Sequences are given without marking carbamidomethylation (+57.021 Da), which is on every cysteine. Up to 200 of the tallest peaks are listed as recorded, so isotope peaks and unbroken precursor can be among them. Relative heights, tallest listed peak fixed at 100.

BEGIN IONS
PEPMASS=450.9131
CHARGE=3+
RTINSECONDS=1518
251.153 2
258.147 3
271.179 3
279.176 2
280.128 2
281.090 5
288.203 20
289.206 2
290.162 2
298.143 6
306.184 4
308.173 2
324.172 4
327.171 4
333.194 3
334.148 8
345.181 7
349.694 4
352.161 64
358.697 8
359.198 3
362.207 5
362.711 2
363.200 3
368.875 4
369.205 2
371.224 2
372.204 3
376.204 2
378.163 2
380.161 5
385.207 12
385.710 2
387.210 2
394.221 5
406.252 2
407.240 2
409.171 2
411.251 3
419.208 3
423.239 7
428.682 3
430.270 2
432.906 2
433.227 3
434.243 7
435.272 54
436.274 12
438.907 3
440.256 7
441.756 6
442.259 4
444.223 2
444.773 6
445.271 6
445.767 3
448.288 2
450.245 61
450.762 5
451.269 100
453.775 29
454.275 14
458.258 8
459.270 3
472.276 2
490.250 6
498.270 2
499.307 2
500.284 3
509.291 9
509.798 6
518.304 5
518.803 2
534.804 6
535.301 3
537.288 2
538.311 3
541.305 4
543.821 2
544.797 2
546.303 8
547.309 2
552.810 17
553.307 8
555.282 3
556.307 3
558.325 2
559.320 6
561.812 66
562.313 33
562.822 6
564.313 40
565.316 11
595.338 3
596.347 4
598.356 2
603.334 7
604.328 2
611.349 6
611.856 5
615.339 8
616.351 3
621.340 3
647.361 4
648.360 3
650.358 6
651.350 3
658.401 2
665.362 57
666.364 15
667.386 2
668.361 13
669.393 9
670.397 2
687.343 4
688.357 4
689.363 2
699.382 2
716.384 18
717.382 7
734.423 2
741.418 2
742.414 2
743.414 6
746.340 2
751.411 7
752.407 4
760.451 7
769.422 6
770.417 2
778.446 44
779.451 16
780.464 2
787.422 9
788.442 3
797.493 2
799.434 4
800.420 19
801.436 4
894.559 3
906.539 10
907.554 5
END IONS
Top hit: EVSEKLTEFLR
How sure: 0.99
PTMs: none
Chemical formula: C60H99N15O20
Monoisotopic mass: 1349.7191 Da
Share of listed intensity explained: 46%
Residues whose order the peaks leave open: S3-E4, L10-R11
Explained peaks:
- 288.203: y2
- 435.272: y3
- 564.313: y4
- 665.362: y5
- 778.446: y6
- 906.539: y7
- 453.775: y7(2+)
- 561.812: y9(2+)
- 611.349: y10(2+)
- 787.422: b7
- 271.179: y2-NH3
- 546.303: y4-H2O
- 444.773: y7-H2O(2+)
- 509.291: y8-H2O(2+)
- 552.810: y9-H2O(2+)
- 298.143: b3-H2O
- 555.282: b5-H2O
- 668.361: b6-H2O
- 385.207: b7-H2O(2+)
- 258.147: internal EK
- 458.258: internal SEKL
- 472.276: internal EKLT
- 289.206: y2 isotope
- 385.710: b7-H2O(2+) isotope
- 436.274: y3 isotope
- 445.271: y7-H2O(2+) isotope
- 454.275: y7(2+) isotope
- 547.309: y4-H2O isotope
- 553.307: y9-H2O(2+) isotope
- 562.313: y9(2+) isotope
- 565.316: y4 isotope
- 611.856: y10(2+) isotope
- 666.364: y5 isotope
- 779.451: y6 isotope

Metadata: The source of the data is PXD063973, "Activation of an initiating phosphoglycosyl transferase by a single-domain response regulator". The sample comes from Myxococcus xanthus DK 1622. Cells grown exponentially in 1% CTT broth; whole-cell SLS lysis, trypsin digest and DIA, or biotin labelling, streptavidin pull-down and on-bead digest with DDA; nanoLC C18, Orbitrap Exploris 480, HCD. The sample: strain: DK1622 background; material: cells. Digestion was done with trypsin. Instrument: Orbitrap Exploris 480 (fragmentation by HCD).